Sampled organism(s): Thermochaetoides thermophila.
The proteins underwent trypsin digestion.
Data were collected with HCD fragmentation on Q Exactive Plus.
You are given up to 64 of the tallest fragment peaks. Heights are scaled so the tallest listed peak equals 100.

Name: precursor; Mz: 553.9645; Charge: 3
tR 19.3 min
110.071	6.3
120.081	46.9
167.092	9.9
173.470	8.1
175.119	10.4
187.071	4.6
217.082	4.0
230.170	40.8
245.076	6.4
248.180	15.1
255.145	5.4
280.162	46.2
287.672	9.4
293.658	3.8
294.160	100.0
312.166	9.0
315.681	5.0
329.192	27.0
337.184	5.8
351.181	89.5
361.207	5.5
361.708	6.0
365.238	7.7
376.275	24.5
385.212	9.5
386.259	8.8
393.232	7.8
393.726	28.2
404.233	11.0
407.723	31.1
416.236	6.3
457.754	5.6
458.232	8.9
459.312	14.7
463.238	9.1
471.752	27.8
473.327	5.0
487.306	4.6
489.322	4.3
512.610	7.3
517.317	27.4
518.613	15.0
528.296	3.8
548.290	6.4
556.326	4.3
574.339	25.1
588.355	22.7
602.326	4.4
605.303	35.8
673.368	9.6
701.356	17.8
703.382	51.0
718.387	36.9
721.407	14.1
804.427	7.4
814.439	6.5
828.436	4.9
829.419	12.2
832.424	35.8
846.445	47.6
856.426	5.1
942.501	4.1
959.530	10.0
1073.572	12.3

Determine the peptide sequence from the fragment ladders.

The precursor has m/z 553.9645 and charge 3+, which gives a neutral mass of 1658.872 Da.

Reading from the C-terminal end, the y series starts at water plus a proton (19.018):
y1 175.119: +156.101 = R
y3 329.192: +154.073 = a gap that may be G + P (this step gives no order)
y4 458.232: +129.040 = E
y5 605.303: +147.071 = F
y6 718.387: +113.084 = L/I
y7 846.445: +128.058 = Q
y8 959.530: +113.085 = L/I
y9 1073.572: +114.042 = N
Remainder from the last y ion to MH+: 586.31 = residues not identified by this step

The b ions, taken from the N-terminus, build up from a proton (1.007):
b1 393.232: +392.225 = Y with the terminal +229.16
b(n) 701.356: +308.124 = residues not identified by this step
b(n) 814.439: +113.083 = L/I
b(n) 942.501: +128.062 = Q

Joining the ladders at b 393.232 and y 1073.572: 194.08 = H(+57.02)

Partial sequence: (+229.16)-YH(+57.02)NLQLFE<154.073>R. Mass does not tell L from I, so L stands for either.

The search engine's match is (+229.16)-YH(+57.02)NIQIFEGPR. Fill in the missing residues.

The gap of 154.073 is GP, calculated 154.074.
The whole peptide comes to 1658.873 Da, against 1658.872 measured.

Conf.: good, 90%
Fragment matches:
m/z 294.160: b2^2+
m/z 351.181: b3^2+
m/z 846.445: y7
m/z 120.081: Imm-F
m/z 230.170: intact tag
m/z 718.387: y6
m/z 605.303: y5
m/z 407.723: b4^2+
m/z 471.752: b5^2+
m/z 329.192: y3
m/z 701.356: b3
m/z 1073.572: y9
m/z 829.419: y7-NH3
m/z 175.119: y1
m/z 959.530: y8
m/z 463.238: b5-NH3^2+
m/z 312.166: y3-NH3
m/z 458.232: y4
m/z 393.232: b1
m/z 365.238: a1
m/z 814.439: b4
m/z 548.290: prec-NH3^3+
m/z 110.071: Imm-H
m/z 255.145: y2-NH3
m/z 828.436: y7-H2O
m/z 187.071: internal EG
m/z 942.501: b5
m/z 528.296: b6^2+